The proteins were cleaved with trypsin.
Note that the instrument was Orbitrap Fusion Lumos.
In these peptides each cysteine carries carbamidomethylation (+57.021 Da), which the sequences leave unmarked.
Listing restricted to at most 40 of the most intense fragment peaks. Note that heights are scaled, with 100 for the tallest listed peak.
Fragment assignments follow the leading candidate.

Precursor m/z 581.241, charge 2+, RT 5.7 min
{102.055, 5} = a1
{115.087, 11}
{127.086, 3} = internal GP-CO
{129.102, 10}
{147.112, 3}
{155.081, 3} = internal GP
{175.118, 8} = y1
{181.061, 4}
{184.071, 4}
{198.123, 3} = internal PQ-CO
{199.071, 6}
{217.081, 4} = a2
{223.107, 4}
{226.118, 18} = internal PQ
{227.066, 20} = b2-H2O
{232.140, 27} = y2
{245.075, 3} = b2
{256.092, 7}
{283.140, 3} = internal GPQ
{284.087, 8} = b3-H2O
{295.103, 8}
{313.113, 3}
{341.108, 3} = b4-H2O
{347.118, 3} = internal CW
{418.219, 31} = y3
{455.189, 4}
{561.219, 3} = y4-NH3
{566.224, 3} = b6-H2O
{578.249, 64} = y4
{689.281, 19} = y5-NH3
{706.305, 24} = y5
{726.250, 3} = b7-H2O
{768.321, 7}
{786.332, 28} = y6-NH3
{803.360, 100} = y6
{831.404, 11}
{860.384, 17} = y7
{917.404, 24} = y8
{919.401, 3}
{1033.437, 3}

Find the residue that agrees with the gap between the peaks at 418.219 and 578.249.
Peak-to-peak difference 160.030; matches cysteine (C) with carbamidomethylation, residue mass 160.031.

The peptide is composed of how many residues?
10 residues long.

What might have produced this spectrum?
EDGGPQCWGR
Match probability: 99%

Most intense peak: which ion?
The peak at m/z 803.360 is y6: the last 6 residues (PQCWGR), charge 1+.

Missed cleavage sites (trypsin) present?
Missed cleavages: none.

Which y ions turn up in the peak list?
y1, y2, y3, y4, y5, y6, y7 and y8.

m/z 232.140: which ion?
The peak at m/z 232.140 is the ion y2, which here means the last 2 residues (GR), charge 1+.